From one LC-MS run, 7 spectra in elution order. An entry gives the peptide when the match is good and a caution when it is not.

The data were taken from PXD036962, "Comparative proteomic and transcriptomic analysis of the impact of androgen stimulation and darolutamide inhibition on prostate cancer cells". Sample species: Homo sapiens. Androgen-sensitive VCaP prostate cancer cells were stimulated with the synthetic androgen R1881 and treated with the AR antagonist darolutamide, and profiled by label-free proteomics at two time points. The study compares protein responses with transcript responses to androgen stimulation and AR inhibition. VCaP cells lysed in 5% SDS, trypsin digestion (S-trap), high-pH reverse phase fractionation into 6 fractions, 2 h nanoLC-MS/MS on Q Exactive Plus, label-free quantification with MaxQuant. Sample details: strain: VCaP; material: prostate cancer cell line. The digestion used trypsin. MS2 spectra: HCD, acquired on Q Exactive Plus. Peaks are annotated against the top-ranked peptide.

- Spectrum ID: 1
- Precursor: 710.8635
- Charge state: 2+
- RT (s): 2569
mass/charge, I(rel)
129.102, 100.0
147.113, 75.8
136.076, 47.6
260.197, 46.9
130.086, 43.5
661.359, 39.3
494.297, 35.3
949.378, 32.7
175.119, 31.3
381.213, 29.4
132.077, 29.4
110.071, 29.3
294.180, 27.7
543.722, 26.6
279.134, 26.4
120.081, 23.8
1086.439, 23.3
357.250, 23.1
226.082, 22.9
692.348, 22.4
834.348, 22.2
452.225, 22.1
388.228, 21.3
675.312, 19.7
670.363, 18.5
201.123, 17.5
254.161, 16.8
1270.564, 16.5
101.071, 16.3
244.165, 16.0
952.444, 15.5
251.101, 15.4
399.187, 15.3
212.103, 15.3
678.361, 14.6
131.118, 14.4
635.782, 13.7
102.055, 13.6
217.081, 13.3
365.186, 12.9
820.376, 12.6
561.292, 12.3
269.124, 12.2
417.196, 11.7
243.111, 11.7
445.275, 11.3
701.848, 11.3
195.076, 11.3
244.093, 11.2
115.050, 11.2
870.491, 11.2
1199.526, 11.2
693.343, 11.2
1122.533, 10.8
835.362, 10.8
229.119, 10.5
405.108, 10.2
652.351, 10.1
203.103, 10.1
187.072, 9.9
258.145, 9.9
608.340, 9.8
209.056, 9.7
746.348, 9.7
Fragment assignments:
ion	m/z
y1 +K	147.11
y2 +L	260.20
y5 +ADD	561.29
b7	746.35
y1-H2O	129.10
y1-NH3	130.09
precursor-CH4SO++	678.36
precursor-NH3++	701.85
Q immonium	101.07
E immonium	102.06
Matches:
- KAM[+15.9949]EAAQLADDLK via the M+1 peak [0.70]

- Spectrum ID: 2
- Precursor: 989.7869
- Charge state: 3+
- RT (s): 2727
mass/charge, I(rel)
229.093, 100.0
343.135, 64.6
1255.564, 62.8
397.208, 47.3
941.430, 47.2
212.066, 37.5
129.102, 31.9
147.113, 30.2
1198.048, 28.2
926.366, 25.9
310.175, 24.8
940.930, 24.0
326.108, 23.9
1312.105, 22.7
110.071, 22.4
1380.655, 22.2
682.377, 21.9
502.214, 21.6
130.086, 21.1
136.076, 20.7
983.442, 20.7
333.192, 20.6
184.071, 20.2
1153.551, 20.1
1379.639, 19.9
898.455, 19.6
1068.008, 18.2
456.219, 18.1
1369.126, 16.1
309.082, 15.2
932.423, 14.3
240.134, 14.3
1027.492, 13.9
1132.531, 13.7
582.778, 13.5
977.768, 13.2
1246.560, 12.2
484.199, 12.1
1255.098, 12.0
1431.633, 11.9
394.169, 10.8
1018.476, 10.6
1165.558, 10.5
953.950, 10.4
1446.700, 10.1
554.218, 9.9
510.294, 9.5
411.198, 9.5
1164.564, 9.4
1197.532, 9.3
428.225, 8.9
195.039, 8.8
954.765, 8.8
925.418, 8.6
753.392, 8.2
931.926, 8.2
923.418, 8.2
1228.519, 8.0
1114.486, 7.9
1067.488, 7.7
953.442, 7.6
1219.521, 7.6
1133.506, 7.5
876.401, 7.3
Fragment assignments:
ion	m/z
y1 +K	147.11
y2 +Y	310.18
y3 +S	397.21
y4 +I	510.29
y6 +TA	682.38
y8 +TD	898.46
y9 +E	1027.49
y10 +H	1164.56
y10++	582.78
y17++	953.95
y18++ +E	1018.48
y19++ +V	1068.01
y20++ +E	1132.53
y21++ +M	1198.05
y22++ +D	1255.56
y23++ +I	1312.11
y24++ +N	1369.13
b2 +NN	229.09
b3 +N	343.14
b4 +I	456.22
b22++	1228.52
y1-H2O	129.10
y1-NH3	130.09
y22-H2O++	1246.56
b2-NH3	212.07
b3-NH3	326.11
b5-NH3	554.22
b10-H2O	1197.53
b22-H2O++	1219.52
a4	428.23
precursor-NH3+++	983.44
H immonium	110.07
Y immonium	136.08
y10 iso1	1165.56
Matches:
- NNNIDMEVERPSN[+0.9840]SEAHETDTAISYK via the M+2 peak [0.90]
Molecular formula: C121H189N35O50S | Intensity explained: 65%

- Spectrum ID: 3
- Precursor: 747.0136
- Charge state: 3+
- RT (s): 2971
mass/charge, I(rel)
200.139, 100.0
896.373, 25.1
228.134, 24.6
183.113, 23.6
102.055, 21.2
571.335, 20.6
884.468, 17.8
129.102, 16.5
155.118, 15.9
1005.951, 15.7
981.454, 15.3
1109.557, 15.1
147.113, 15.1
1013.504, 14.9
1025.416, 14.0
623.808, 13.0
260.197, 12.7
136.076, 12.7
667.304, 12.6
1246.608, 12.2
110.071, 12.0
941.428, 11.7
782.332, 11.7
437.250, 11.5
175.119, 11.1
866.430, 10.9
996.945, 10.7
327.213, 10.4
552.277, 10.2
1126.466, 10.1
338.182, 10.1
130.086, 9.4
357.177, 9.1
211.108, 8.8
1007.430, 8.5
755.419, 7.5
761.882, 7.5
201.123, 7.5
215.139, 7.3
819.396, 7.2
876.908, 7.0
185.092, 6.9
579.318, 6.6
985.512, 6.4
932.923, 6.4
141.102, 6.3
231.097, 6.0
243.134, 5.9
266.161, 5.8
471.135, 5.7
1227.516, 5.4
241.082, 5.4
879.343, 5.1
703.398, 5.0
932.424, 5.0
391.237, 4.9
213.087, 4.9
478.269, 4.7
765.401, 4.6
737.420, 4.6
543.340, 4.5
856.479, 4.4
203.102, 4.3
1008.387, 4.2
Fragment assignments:
ion	m/z
y1 +K	147.11
y2 +L	260.20
y3 +M	391.24
y4 +S	478.27
y5 +T	579.32
y8 +TGE	866.43
y9 +D	981.45
y10 +K	1109.56
y11 +H	1246.61
y11++	623.81
y13++ +YL	761.88
y14++ +D	819.40
y15++ +D	876.91
y16++ +E	941.43
y17++ +E	1005.95
b2 +NL	228.13
b3 +E	357.18
b7	879.34
y1-H2O	129.10
y1-NH3	130.09
y16-H2O++	932.42
y16-NH3++	932.92
y17-H2O++	996.95
b2-NH3	211.11
a2	200.14
internal ET-CO	203.10
internal ET-H2O	213.09
internal LE-CO	215.14
internal ET	231.10
internal LE	243.13
internal HK	266.16
E immonium	102.06
H immonium	110.07
Y immonium	136.08
Matches:
- NLEEDDYLHKDTGETSMLK via the M+1 peak [0.99]
Molecular formula: C94H148N24O37S | Intensity explained: 59%

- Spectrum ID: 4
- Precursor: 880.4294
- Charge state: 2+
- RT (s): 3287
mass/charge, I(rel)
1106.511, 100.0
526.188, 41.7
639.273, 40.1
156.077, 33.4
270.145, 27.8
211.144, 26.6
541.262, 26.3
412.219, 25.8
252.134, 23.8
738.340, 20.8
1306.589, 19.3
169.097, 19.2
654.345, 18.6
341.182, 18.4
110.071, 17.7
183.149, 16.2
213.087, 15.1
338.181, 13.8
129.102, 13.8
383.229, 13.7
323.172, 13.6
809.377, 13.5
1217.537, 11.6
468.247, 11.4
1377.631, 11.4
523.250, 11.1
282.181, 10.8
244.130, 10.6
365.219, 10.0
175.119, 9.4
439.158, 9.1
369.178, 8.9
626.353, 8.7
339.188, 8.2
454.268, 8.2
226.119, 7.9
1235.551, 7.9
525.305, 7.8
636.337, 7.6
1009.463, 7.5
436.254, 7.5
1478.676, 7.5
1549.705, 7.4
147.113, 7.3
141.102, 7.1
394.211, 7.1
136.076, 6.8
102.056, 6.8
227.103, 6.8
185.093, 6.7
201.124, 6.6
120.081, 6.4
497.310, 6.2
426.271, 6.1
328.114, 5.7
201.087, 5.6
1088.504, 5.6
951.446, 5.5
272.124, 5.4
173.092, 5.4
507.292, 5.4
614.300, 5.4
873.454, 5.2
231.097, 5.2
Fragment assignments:
ion	m/z
y1 +H	156.08
y4 +N[-17.0265]GE	439.16
y5 +S	526.19
y6 +I	639.27
y7 +V	738.34
y8 +A	809.38
y10 +EA	1009.46
y11 +P	1106.51
y12 +E	1235.55
y13 +A	1306.59
y14 +A	1377.63
y15 +T	1478.68
y16 +A	1549.71
b2 +LP	211.14
b3 +A	282.18
b4 +T	383.23
b5 +A	454.27
b6 +A	525.31
b7 +E	654.35
y11-H2O	1088.50
y12-H2O	1217.54
b4-H2O	365.22
b5-H2O	436.25
b6-H2O	507.29
b7-H2O	636.34
a2	183.15
a5	426.27
a6	497.31
a7	626.35
internal PA-CO	141.10
internal PA	169.10
internal AT	173.09
internal AE	201.09
internal IS	201.12
internal ATA-H2O	226.12
internal EP	227.10
internal ATA	244.13
internal PAT-H2O	252.13
internal PAT	270.15
internal AAE	272.12
internal PATA	341.18
internal AAEP	369.18
internal PATAA	412.22
internal PEAAV	468.25
internal PATAAE	541.26
E immonium	102.06
H immonium	110.07
Matches:
- LPATAAEPEAAVISN[-17.0265]GEH [0.70]

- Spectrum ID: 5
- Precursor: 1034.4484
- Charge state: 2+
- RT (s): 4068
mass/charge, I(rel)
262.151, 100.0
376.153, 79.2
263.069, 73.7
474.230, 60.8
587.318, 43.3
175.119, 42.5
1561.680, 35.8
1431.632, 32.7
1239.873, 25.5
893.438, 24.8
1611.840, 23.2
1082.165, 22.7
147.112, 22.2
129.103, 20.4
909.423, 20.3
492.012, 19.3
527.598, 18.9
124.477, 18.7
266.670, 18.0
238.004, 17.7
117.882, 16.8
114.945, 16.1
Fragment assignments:
ion	m/z
y1 +R	175.12
y2 +S	262.15
y4 +PD	474.23
y5 +L	587.32
b2 +DM[+15.9949]	263.07
b3 +L	376.15
Matches:
- DM[+15.9949]LMEGTEEVEAELPDSR via the M+1 peak [0.90]
Molecular formula: C83H135N21O36S2 | Intensity explained: 53%

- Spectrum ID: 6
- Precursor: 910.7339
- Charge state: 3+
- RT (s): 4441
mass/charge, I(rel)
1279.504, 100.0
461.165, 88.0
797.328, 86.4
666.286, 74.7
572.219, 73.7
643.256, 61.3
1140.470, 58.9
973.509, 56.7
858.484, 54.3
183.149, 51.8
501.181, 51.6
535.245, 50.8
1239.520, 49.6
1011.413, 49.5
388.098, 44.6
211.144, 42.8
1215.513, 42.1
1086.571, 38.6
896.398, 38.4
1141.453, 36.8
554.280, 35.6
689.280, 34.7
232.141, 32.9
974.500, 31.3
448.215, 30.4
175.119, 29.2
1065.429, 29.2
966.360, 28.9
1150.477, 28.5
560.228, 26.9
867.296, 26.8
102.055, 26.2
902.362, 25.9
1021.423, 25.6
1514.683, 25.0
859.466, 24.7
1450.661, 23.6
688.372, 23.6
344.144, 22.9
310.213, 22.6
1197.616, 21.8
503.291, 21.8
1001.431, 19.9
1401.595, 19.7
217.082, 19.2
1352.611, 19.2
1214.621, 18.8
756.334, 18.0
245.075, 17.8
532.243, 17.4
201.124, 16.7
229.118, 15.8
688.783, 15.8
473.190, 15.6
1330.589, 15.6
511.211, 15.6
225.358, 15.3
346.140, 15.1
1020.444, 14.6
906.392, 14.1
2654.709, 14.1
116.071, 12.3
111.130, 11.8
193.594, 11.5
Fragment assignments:
ion	m/z
y1 +R	175.12
y2 +G	232.14
y4 +SE	448.22
y5 +S	535.25
y6 +M	666.29
y7 +M	797.33
y8 +V	896.40
y9 +D	1011.41
y10 +E	1140.47
y11 +V	1239.52
y12 +I	1352.61
b8	906.39
b9 +D	1021.42
b9++	511.21
b10 +E	1150.48
b11 +E	1279.50
b12++ +P	688.78
b11-CH4SO	1215.51
internal PIV	310.21
internal VED	344.14
internal DVM	346.14
internal PIVED	554.28
E immonium	102.06
b12++ iso1	689.28
Matches:
- RGTSLM[+15.9949]EDDEEPIVEDVMMSSEGR via the M+2 peak [0.99]
Molecular formula: C108H178N30O46S3 | Intensity explained: 44%

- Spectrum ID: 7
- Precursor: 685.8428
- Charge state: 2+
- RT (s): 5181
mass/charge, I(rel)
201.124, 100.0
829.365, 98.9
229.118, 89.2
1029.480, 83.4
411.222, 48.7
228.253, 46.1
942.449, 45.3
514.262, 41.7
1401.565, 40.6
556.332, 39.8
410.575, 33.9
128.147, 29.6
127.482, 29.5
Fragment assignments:
ion	m/z
y4	514.26
y7 +AED	829.37
y8 +I	942.45
y9 +S	1029.48
b2 +DI	229.12
b4-H2O	411.22
a2	201.12
Matches:
- DIISIAEDED[-18.0106]LR [0.25]
- DIISIAEDE[-18.0106]DLR [0.10]
The doubt is over which residue is modified.